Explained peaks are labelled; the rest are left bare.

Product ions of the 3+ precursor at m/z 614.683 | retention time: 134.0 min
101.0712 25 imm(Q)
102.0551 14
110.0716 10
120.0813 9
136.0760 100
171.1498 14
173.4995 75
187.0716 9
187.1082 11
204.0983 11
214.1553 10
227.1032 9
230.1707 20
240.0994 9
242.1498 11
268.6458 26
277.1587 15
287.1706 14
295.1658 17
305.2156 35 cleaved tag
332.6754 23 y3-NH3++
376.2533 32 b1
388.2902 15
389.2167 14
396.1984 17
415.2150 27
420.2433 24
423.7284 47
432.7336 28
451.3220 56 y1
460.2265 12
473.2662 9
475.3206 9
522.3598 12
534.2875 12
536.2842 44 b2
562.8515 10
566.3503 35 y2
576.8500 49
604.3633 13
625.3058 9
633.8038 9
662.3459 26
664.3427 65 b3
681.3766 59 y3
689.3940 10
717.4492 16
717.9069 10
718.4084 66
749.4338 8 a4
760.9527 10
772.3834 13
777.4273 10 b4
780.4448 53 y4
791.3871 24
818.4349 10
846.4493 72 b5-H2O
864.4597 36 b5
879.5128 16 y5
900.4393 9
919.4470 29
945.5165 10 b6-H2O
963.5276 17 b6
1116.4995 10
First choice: (+304.21)-AC(+57.02)QLSVVVDDK(+304.21)
Est. probability: 99%
Mods: a TMTpro tag on the N-terminus, carbamidomethylation on C2 and a TMTpro tag on K11
Molecular formula: C67[13C]14H138N16[15N]4O25S
Matched intensity: 39%
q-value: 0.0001
Protein: DNA (cytosine-5)-methyltransferase 1 (Dnmt1, P13864)
Position in protein: 1341-1351
Species: Mus musculus
Measured neutral mass: 1841.027 Da

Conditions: Biological source: Mus musculus. The study tests whether the microbial metabolite imidazole propionate (ImP) drives atherosclerosis through the imidazoline-1 receptor in myeloid cells. Mouse bone marrow-derived macrophages and embryonic fibroblasts were treated in vitro with or without ImP (10 µM), with or without the receptor antagonist AGN192403, for 3 h, then analysed by proteomics and phosphoproteomics. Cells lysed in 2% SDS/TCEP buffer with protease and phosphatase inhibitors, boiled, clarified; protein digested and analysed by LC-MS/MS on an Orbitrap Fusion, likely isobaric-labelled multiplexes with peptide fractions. The protease here was trypsin. MS instrument: Orbitrap Fusion | fragmentation: HCD.